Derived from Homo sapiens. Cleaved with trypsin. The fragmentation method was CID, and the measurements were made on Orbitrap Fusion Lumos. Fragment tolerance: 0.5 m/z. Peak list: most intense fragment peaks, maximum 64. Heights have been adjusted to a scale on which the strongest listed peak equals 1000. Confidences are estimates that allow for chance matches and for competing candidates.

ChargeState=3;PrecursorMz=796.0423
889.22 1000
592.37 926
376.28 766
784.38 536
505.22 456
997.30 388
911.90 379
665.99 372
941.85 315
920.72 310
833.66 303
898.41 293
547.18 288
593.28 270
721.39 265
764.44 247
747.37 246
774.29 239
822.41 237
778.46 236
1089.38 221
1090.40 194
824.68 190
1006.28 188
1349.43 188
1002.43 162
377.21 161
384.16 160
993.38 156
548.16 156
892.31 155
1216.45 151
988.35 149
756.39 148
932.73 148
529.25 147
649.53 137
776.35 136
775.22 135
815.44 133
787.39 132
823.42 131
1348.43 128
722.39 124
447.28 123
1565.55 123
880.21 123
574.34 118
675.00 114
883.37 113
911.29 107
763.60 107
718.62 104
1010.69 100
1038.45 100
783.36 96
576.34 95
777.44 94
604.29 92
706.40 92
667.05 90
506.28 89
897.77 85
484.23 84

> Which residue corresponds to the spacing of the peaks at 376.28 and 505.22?
Spacing 128.94 -> glutamate (E), residue mass 129.04.

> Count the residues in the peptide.
Peptide length = 22 residues.

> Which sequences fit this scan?
TGGPAYGPSSDVSTASETESEK[TMT6plex]
Confidence: high, 99%

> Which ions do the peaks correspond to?
376.28	y1
505.22	y2
592.37	y3
721.39	y4
822.41	y5
1038.45	y7
649.53	y10²⁺
756.39	y12²⁺
920.72	y16²⁺
1002.43	y17²⁺
384.16	b5
547.18	b6
604.29	b7
1089.38	b12
1348.43	b15
675.00	b15²⁺
718.62	b16²⁺
833.66	b18²⁺
897.77	b19²⁺
941.85	b20²⁺
574.34	y3-H2O
747.37	y12-H2O²⁺
529.25	b6-H2O
665.99	b15-H2O²⁺
377.21	y1 M+1
506.28	y2 M+1
593.28	y3 M+1
722.39	y4 M+1
823.42	y5 M+1
1090.40	b12 M+1

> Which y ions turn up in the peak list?
y1, y2, y3, y4, y5, y7, y10, y12, y16 and y17.

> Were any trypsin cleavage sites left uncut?
Missed cleavages: none.

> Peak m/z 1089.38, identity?
m/z 1089.38 is identified as b12, representing the first 12 residues (TGGPAYGPSSDV), charge 1+.